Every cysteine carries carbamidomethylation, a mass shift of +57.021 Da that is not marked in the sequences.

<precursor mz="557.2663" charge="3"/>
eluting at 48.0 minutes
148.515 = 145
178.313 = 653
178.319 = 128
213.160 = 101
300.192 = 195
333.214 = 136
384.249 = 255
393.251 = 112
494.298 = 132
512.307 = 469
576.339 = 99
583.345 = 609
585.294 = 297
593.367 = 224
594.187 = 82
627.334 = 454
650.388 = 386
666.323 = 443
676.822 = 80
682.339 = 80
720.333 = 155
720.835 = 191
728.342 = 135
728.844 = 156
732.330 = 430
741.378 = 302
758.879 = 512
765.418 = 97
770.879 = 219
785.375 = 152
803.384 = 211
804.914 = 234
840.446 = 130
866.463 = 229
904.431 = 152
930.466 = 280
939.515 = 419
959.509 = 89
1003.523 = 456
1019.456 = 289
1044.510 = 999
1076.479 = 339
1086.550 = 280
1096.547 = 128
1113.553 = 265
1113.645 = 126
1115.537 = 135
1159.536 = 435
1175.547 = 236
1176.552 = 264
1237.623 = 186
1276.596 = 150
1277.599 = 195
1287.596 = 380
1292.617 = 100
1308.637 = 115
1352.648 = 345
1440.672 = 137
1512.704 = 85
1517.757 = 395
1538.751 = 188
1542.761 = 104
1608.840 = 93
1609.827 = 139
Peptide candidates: {"SVTDKDAGDYLCVAR": 0.55}
Observed mass: 1668.777 Da
Marked peaks: 1512.704 c14

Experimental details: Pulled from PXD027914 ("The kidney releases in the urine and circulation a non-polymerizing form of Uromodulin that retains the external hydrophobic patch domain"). The biological source of the sample is Homo sapiens. Sample conditions: method: Orbitrap Fusion Lumos, trypsin digest, EThcD. The digest was prepared with trypsin. MS/MS fragmentation: EThcD.